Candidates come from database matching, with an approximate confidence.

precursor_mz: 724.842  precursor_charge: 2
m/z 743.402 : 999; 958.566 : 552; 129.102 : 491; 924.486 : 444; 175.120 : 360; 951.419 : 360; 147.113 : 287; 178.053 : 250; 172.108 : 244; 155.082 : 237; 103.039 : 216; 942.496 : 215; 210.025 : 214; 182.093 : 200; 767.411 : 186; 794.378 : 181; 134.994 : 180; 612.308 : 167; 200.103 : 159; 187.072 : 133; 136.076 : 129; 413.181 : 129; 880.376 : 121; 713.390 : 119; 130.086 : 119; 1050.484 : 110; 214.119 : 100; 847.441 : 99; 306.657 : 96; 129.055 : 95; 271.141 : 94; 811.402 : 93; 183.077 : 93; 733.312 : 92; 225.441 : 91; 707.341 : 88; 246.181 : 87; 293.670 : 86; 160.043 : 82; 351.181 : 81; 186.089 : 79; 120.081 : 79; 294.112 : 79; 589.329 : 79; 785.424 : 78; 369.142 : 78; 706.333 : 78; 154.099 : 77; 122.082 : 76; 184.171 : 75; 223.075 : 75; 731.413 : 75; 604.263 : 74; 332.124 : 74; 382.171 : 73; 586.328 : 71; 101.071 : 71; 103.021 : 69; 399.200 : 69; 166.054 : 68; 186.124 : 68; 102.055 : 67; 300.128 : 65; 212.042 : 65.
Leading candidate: VNGQVAFENDNNK [0.99]
Modifications: none
Formula: C60H93N19O23
Bonds covered: 8 of 12
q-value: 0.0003
Protein match: CCR4-associated factor 16 (CAF16, P43569)
Measured neutral mass: 1447.669 Da
Peak identities:
- 101.071: imm. Q
- 102.055: imm. E
- 120.081: imm. F
- 129.102: y1-H2O
- 130.086: y1-NH3
- 147.113: y1
- 186.124: a2
- 214.119: b2
- 271.141: b3
- 382.171: b4-NH3
- 399.200: b4
- 604.263: y5
- 733.312: y6
- 880.376: y7
- 951.419: y8
- 1050.484: y9

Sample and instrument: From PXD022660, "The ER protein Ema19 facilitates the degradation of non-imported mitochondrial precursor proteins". The study covers Chlamydomonas reinhardtii and Saccharomyces cerevisiae. The sample: material: cell lysate; medium: full medium with 2% glucose; extract: GFP-Trap co-immunoprecipitation, on-bead tryptic digest. The digest was prepared with trypsin. Recorded on Q Exactive HF. Processing: isotope clusters collapsed and converted to charge 1; other peaks left as measured.